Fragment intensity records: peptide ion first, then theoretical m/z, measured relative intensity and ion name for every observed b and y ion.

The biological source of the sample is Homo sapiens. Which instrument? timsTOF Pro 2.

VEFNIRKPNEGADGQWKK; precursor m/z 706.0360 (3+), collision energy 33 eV
(944.495 100.0%) (y16++), (615.299 34.9%) (y11++), (985.498 32.8%) (b17++), (376.187 26.0%) (b3), (1355.707 24.1%) (b12),
(870.961 23.9%) (y15++), (461.287 21.6%) (y3), (757.397 21.6%) (y13++), (509.751 20.8%) (y9++), (275.208 20.7%) (y2),
(614.328 20.7%) (b10++), (735.870 19.6%) (b13++), (381.201 19.4%) (y6++), (764.381 18.2%) (b14++), (761.394 17.8%) (y6),
(549.806 17.1%) (b9++), (921.450 17.1%) (b16++), (813.939 16.8%) (y14++), (1018.495 16.6%) (y9), (490.230 16.4%) (b4),
(646.367 16.4%) (y5), (887.510 16.0%) (b7), (1009.016 15.7%) (y17++), (889.453 15.0%) (y8), (229.118 14.8%) (b2),
(679.347 13.7%) (y12++), (444.259 12.7%) (b7++), (832.431 12.7%) (y7), (759.415 11.4%) (b6), (1227.648 11.2%) (b10),
(603.314 10.5%) (b5), (678.357 10.0%) (b12++), (1229.591 10.0%) (y11), (828.410 4.8%) (b15++), (1098.605 1.8%) (b9)

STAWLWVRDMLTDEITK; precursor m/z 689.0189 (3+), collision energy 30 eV
(753.885 100.0%) (y12++), (810.427 83.9%) (y13++), (938.985 71.8%) (y15++), (903.466 65.4%) (y14++), (475.747 51.1%) (y8++),
(558.285 46.1%) (b9++), (500.772 45.0%) (b8++), (706.362 45.0%) (y6), (446.203 41.8%) (b4), (611.311 39.6%) (y10++),
(260.124 38.2%) (b3), (660.845 33.6%) (y11++), (605.314 33.2%) (y5), (819.446 32.5%) (y7), (559.287 31.4%) (b5),
(490.287 22.9%) (y4), (1065.513 8.2%) (y9), (745.367 3.2%) (b6)

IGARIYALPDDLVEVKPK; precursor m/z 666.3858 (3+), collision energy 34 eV
(858.520 100.0%) (b8), (699.440 86.8%) (y6), (350.224 82.8%) (y6++), (570.319 77.5%) (y10++), (373.221 68.7%) (b7++),
(600.372 66.9%) (y5), (398.251 66.1%) (b4), (471.329 54.6%) (y4), (674.398 50.2%) (b6), (593.317 47.1%) (b11++),
(649.859 44.9%) (b12++), (745.436 44.9%) (b7), (244.166 43.2%) (y2), (464.279 41.4%) (y8++), (927.551 38.3%) (y8),
(1042.578 37.9%) (y9), (942.533 33.9%) (y17++), (1139.631 33.0%) (y10), (812.524 32.2%) (y7), (372.261 30.4%) (y3),
(1185.626 16.7%) (b11), (1298.710 10.1%) (b12), (406.766 9.7%) (y7++)

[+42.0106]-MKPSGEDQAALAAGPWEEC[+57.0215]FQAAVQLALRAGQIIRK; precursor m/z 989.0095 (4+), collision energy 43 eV
(585.777 100.0%) (b11++), (1022.086 84.7%) (y18++), (1054.684 84.7%) (y9), (768.988 79.7%) (y14++), (493.716 75.4%) (b9++),
(955.933 71.1%) (b18++), (563.364 68.1%) (y10++), (621.295 63.8%) (b12++), (941.600 63.8%) (y8), (1151.128 63.2%) (y20++),
(672.302 59.5%) (b6), (1292.694 57.7%) (y22++), (785.499 57.0%) (y7), (529.235 55.8%) (b10++), (1321.205 51.5%) (y23++),
(1369.642 51.5%) (b14), (1392.242 49.7%) (y25++), (1057.462 49.1%) (b10), (1209.031 49.1%) (b22++), (986.425 47.9%) (b9),
(868.536 47.2%) (y16++), (714.462 42.9%) (y6), (1356.724 42.3%) (y24++), (915.388 41.1%) (b8), (1244.168 38.6%) (y21++),
(1312.620 38.6%) (b13), (1170.546 33.7%) (b11), (656.814 29.4%) (b13++), (1241.583 14.7%) (b12), (804.507 12.3%) (y15++),
(1448.784 5.5%) (y26++)

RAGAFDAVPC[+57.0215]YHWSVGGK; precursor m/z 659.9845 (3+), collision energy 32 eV
(595.774 100.0%) (y10++), (859.399 59.0%) (b15++), (689.337 55.5%) (b7), (345.172 53.8%) (b7++), (309.653 52.4%) (b6++),
(618.299 48.5%) (b6), (788.405 46.3%) (b8), (680.827 45.4%) (y12++), (633.336 39.2%) (y6), (1093.488 37.0%) (y9),
(261.156 36.6%) (y3), (1190.541 34.8%) (y10), (645.308 34.4%) (y11++), (523.248 29.5%) (b10++), (770.394 18.1%) (y7)

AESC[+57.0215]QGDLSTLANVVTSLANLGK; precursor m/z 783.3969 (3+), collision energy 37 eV
(858.481 100.0%) (y17++), (861.341 93.8%) (b8), (803.462 83.8%) (y8), (502.298 60.0%) (y5), (702.414 53.9%) (y7),
(902.531 51.6%) (y9), (1049.420 37.7%) (b10), (1115.642 30.0%) (y11)

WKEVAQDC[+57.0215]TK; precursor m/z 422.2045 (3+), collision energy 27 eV
(614.330 100.0%) (b5), (523.218 47.7%) (y4), (248.160 45.9%) (y2), (651.277 30.9%) (y5), (408.191 27.7%) (y3),
(444.224 22.7%) (b3)

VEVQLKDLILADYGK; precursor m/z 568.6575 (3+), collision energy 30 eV
(738.427 100.0%) (y13++), (1007.541 100.0%) (y9), (688.893 91.1%) (y12++), (456.245 86.7%) (b4), (812.451 85.9%) (b7),
(1135.636 81.5%) (y10), (666.346 68.9%) (y6), (333.676 60.7%) (y6++), (925.535 52.6%) (b8), (779.430 43.0%) (y7),
(553.262 35.5%) (y5), (482.225 20.7%) (y4), (367.198 20.0%) (y3), (802.948 8.1%) (y14++), (892.514 6.7%) (y8)

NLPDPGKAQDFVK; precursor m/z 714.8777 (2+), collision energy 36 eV
(636.335 100.0%) (y5), (228.134 95.0%) (b2), (325.187 82.4%) (b3), (508.277 79.8%) (y4), (892.489 79.8%) (y8),
(1183.574 75.6%) (b11), (537.267 71.4%) (b5), (393.250 65.5%) (y3), (1036.506 60.5%) (b10), (707.372 50.4%) (y6),
(1104.568 47.1%) (y10), (440.214 46.2%) (b4), (1201.621 38.6%) (y11), (989.541 20.2%) (y9), (1282.643 10.1%) (b12)

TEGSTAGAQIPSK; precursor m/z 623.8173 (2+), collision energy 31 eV
(572.340 100.0%) (y5), (643.377 93.3%) (y6), (803.353 91.1%) (b9), (916.437 88.9%) (b10), (1016.537 88.9%) (y11),
(700.399 84.4%) (y7), (331.198 83.3%) (y3), (771.436 53.3%) (y8), (872.484 15.6%) (y9)

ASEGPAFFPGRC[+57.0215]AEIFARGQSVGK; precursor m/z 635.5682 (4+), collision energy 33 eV
(866.949 100.0%) (y16++), (1098.063 99.1%) (y20++), (731.416 96.4%) (y7), (559.275 86.6%) (b11++), (531.806 81.2%) (y10++),
(1014.018 81.2%) (y18++), (739.330 78.6%) (b14++), (631.846 76.8%) (y12++), (1049.536 75.0%) (y19++), (1126.573 58.9%) (y21++),
(1062.605 58.1%) (y10), (596.328 54.4%) (y11++), (1075.516 54.4%) (b20++), (949.521 47.3%) (y9), (940.483 28.6%) (y17++),
(660.299 17.9%) (b7)